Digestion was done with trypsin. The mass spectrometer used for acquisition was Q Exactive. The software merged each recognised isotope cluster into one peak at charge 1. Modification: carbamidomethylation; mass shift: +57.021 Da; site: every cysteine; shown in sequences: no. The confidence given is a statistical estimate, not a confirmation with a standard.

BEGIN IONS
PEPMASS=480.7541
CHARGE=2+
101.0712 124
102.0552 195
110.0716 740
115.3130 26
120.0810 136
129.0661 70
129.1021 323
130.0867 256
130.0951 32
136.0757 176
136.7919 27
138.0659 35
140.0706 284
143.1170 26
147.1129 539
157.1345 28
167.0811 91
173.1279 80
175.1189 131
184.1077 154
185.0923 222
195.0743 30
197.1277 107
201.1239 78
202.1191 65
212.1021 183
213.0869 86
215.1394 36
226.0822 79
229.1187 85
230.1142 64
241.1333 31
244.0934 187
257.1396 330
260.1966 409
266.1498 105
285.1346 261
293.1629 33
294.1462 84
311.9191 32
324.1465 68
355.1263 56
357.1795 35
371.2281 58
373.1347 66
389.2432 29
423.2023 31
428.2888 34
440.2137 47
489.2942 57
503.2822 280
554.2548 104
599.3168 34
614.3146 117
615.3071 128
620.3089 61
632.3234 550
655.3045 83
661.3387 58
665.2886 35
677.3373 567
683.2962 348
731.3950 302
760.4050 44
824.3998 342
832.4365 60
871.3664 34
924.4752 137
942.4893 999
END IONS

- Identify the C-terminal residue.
  Lysine, written K.

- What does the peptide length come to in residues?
  8 residues.

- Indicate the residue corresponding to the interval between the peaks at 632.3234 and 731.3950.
  Here the gap is 99.0716, a match for valine (V) with its residue mass of 99.0684.

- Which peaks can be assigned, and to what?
  y5 632.3234
y1 147.1129
y2 260.1966
b6-H2O 683.2962
y1-H2O 129.1021
y6 731.3950
y4 503.2822
y1-NH3 130.0867
immonium E 102.0552
b2-H2O 212.1021
y5-NH3 615.3071
a1 101.0712
y5-H2O 614.3146
b5-H2O 554.2548
b2-NH3 213.0869
internal ENE 373.1347
a2 202.1191
b2 230.1142
y7 832.4365
y3-H2O 371.2281
internal ENE-H2O 355.1263
b4-H2O 440.2137
internal NEL 357.1795
y3 389.2432

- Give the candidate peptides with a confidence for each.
  1. QTVENELK	0.99

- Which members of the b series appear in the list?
  b2.